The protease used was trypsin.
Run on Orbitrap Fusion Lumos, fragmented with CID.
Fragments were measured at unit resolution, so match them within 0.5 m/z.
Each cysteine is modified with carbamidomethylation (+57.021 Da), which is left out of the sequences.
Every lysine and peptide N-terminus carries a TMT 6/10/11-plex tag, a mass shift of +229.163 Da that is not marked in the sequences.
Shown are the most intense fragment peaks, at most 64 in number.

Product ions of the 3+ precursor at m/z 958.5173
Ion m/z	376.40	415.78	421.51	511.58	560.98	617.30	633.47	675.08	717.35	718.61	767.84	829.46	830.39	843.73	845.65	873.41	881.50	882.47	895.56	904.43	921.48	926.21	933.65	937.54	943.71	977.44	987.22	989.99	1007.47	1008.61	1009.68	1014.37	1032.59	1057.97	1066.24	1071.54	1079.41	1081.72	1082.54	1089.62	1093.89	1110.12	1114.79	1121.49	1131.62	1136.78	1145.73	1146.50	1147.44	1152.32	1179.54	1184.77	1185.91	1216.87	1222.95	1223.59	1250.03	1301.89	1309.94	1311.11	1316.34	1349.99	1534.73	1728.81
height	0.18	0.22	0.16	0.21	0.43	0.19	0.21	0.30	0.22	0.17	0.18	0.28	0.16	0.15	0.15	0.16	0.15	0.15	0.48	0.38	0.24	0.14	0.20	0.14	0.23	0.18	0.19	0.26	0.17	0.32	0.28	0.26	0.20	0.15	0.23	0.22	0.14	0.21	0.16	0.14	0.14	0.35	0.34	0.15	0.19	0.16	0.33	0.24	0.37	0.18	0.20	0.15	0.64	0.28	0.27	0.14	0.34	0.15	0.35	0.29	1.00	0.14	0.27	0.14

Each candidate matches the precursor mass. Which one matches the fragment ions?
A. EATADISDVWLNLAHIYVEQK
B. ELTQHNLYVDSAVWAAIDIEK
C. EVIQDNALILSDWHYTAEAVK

Final answer: A, EATADISDVWLNLAHIYVEQK. Count the b and y ions that match: 21 for A, 6 for B and 8 for C.

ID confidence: 99%
Assigned peaks: 376.40: y1 +K | 633.47: y3 +EQ | 895.56: y5 +YV | 1008.61: y6 +I | 1145.73: y7 +H | 1216.87: y8 +A | 921.48: y13 2+ | 1079.41: y16 2+ +ISD | 1136.78: y17 2+ +D | 1222.95: y19 2+ +TA | 717.35: b5 | 1032.59: b8 +ISD | 1131.62: b9 +V | 829.46: b13 2+ | 1728.81: b14 +A | 933.65: b15 2+ +H | 989.99: b16 2+ +I | 1071.54: b17 2+ +Y | 1121.49: b18 2+ +V | 1185.91: b19 2+ +E | 1250.03: b20 2+ +Q